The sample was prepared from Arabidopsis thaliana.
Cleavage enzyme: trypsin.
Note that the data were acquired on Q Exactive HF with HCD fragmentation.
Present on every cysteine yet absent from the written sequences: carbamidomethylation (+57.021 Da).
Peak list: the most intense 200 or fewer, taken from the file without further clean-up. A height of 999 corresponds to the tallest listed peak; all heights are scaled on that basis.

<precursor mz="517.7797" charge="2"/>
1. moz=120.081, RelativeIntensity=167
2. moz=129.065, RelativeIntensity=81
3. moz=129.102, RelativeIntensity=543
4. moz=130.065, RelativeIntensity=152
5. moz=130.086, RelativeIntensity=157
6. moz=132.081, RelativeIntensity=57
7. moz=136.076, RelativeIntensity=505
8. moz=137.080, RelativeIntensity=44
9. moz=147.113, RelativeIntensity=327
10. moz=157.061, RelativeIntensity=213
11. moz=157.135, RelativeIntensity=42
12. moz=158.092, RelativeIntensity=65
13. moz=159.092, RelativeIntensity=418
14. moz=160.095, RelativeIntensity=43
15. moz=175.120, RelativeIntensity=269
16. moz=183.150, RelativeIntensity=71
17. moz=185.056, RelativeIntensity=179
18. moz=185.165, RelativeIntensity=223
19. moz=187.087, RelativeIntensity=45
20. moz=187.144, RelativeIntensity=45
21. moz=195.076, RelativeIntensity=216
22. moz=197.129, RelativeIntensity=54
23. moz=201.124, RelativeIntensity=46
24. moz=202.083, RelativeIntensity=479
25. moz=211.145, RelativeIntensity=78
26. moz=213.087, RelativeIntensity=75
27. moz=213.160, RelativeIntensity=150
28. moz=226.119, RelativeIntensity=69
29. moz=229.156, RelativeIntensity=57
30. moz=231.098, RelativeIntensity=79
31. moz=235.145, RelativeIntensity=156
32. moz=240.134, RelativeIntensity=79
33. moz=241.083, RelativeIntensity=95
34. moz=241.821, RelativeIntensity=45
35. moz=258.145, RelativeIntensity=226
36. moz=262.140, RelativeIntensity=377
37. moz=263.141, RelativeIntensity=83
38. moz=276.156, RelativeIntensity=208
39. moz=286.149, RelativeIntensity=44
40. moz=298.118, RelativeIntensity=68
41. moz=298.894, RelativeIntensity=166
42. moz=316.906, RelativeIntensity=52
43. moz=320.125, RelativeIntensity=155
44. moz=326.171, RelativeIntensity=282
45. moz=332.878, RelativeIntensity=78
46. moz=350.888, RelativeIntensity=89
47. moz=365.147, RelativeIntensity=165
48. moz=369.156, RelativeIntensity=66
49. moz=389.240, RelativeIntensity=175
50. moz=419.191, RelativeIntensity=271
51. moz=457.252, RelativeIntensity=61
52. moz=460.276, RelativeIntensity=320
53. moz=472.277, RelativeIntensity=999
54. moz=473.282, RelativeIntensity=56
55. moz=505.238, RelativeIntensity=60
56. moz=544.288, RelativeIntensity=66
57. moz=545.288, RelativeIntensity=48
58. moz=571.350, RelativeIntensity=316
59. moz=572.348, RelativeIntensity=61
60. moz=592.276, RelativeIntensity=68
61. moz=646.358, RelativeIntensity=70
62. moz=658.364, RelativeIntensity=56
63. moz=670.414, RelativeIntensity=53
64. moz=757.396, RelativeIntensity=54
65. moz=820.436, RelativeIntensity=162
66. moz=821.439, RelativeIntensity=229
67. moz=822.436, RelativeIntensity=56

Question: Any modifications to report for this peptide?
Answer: No modifications to list.

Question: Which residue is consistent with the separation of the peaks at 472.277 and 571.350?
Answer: Here the gap is 99.073, a match for valine (V) with its residue mass of 99.068.

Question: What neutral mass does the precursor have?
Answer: Neutral mass = 2 × (m/z − 1.00728) = 1033.545 Da.

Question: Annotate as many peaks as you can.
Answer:
129.10	y_1-H2O
130.09	y_1-NH3
136.08	imm. Y
137.08	imm. Y iso1
147.11	y_1
185.06	b_2-NH3
202.08	b_2
262.14	y_2
263.14	y_2 iso1
326.17	int PID
365.15	b_3
472.28	y_4
473.28	y_4 iso1
571.35	y_5
572.35	y_5 iso1
670.41	y_6

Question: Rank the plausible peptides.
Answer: SNYVVPIDK 99%

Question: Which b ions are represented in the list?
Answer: b2 and b3.

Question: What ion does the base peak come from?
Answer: The peak at m/z 472.277 belongs to y_4, i.e. the last 4 residues (PIDK), charge 1+.